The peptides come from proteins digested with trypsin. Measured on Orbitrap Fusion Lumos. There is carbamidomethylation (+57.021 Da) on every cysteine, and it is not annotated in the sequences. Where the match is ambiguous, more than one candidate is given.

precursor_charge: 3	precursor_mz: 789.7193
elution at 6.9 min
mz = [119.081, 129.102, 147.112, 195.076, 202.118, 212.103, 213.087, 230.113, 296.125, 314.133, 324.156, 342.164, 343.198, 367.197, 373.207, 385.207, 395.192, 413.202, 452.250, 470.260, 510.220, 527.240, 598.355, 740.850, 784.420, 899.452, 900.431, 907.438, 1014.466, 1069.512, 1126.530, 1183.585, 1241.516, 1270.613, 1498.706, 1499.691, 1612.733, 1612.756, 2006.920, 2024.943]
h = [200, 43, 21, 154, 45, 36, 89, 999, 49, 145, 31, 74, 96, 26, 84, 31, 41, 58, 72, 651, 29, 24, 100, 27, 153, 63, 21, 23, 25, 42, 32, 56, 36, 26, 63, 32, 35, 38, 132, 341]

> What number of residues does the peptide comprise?
The peptide has 23 residues.

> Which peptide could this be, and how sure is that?
TQIPDTVNGGNSGNLDGEKPPEK (0.99)

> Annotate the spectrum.
  230.113 b2
  470.260 y4
  2024.943 y20
  784.420 y7
  314.133 internal PDT
  2006.920 y20-H2O
  598.355 y5
  343.198 b3
  213.087 b2-NH3
  373.207 y3
  452.250 y4-H2O
  899.452 y8
  1498.706 y15
  413.202 internal PDTV
  1183.585 y11
  296.125 internal PDT-H2O
  202.118 a2
  129.102 y1-H2O
  1069.512 y21^2+
  1612.756 y16
  212.103 b2-H2O
  324.156 internal PPE
  740.850 y15-H2O^2+
  1270.613 y12
  147.112 y1

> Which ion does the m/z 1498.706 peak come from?
The m/z 1498.706 peak is y15, meaning the last 15 residues (GGNSGNLDGEKPPEK), charge 1+.

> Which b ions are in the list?
b2 and b3.

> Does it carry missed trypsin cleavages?
Zero missed sites.

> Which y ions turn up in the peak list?
y1, y3, y4, y5, y7, y8, y11, y12, y15, y16, y20 and y21.